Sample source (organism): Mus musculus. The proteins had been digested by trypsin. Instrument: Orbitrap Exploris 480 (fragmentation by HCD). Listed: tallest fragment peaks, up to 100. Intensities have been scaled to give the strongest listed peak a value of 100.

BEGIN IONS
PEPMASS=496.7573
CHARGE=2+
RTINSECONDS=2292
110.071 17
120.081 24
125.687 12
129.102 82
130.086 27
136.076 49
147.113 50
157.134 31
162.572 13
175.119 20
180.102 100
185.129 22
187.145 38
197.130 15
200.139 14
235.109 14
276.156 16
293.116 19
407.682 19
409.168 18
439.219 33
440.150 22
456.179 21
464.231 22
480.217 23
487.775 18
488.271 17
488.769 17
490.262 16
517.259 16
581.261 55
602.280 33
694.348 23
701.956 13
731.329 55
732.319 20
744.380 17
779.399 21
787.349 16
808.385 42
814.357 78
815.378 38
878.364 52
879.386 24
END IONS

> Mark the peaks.
y1 147.113
y3 409.168
y4 480.217
y5 581.261
y6 694.348
y7 808.385
b2 185.129
y1-H2O 129.102
y1-NH3 130.086
y5-CH4SO 517.259
a2 157.134

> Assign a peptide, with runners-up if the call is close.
{"LANITAM[Oxidation]DK": "confident, 99%"}

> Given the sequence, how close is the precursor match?
The deviation from the calculated m/z of 496.7577 is -0.8 ppm.